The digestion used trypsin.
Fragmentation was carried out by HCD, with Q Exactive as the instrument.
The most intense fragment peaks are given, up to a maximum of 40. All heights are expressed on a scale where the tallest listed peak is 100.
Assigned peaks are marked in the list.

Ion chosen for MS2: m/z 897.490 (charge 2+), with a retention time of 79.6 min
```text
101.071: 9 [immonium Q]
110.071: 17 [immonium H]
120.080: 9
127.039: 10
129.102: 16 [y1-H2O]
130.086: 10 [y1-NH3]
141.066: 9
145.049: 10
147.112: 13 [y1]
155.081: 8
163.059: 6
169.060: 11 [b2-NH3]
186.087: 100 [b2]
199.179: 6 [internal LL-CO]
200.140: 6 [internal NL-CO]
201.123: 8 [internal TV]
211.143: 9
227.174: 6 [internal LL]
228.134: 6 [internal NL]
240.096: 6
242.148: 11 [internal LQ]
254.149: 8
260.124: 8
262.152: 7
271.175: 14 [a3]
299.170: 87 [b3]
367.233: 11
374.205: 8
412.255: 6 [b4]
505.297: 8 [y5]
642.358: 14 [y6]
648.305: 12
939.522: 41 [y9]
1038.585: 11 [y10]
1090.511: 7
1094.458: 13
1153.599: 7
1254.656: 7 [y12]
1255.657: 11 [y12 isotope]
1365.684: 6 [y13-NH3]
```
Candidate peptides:
1. ANLLQTDVPTVHSASLK [0.99]
Mods: none
Theoretical neutral mass: 1792.9683 Da
Backbone bonds with an ion: 9 of 16
Measured neutral mass: 1792.965 Da
Stretches of unproven order: A1-N2, T6-D7, P9-V11, S13-L16